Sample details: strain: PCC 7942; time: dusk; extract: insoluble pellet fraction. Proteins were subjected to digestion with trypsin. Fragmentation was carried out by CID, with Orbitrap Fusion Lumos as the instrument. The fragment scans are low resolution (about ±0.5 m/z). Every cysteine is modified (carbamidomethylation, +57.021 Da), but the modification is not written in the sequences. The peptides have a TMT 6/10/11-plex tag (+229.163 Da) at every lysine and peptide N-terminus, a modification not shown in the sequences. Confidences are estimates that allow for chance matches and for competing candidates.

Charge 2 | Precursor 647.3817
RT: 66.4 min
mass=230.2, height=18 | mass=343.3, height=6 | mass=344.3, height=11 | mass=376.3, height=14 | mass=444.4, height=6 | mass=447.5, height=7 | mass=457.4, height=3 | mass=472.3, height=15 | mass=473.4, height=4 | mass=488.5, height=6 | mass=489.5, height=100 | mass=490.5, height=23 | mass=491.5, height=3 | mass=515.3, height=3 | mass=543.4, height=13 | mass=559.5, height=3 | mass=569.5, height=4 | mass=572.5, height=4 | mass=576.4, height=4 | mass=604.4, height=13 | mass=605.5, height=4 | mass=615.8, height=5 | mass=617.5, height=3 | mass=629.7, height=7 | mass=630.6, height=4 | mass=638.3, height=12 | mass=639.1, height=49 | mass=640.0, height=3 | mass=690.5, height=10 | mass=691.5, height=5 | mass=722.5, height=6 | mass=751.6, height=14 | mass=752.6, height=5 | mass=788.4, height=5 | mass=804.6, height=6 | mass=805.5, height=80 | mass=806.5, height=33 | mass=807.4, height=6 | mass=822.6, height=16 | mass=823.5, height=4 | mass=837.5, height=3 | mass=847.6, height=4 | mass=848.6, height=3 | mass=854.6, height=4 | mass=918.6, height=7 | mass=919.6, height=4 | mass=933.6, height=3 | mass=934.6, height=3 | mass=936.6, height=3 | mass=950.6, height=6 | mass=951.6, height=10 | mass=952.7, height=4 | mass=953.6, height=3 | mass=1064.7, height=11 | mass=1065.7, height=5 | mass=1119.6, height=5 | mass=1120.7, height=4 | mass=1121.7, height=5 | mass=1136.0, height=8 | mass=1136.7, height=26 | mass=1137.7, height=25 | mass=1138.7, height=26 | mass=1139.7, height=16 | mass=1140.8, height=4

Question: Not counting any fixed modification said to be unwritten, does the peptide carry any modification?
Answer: None to report.

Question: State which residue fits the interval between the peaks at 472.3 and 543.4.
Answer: It works out to 71.1, which fits alanine (A) (residue mass 71.0).

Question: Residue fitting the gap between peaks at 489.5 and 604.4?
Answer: Difference 114.9, in line with aspartate (D) (residue mass 115.0).

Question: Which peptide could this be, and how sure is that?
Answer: NQAFDLK
Reliability: 0.99

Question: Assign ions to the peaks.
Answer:
344.3: b1
376.3: y1
444.4: a2
472.3: b2
473.4: b2 iso1
489.5: y2
490.5: y2 iso1
543.4: b3
604.4: y3
605.5: y3 iso1
638.3: p-H2O++
690.5: b4
691.5: b4 iso1
751.6: y4
752.6: y4 iso1
788.4: b5-NH3
804.6: y5-H2O
805.5: b5
806.5: b5 iso1
822.6: y5
823.5: y5 iso1
918.6: b6
919.6: b6 iso1
933.6: y6-NH3
950.6: y6

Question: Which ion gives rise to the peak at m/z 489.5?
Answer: m/z 489.5: y2, the last 2 residues (LK), charge 1+.

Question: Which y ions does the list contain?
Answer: y1, y2, y3, y4, y5 and y6.

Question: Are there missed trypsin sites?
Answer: None were missed.

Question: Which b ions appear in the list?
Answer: b1, b2, b3, b4, b5 and b6.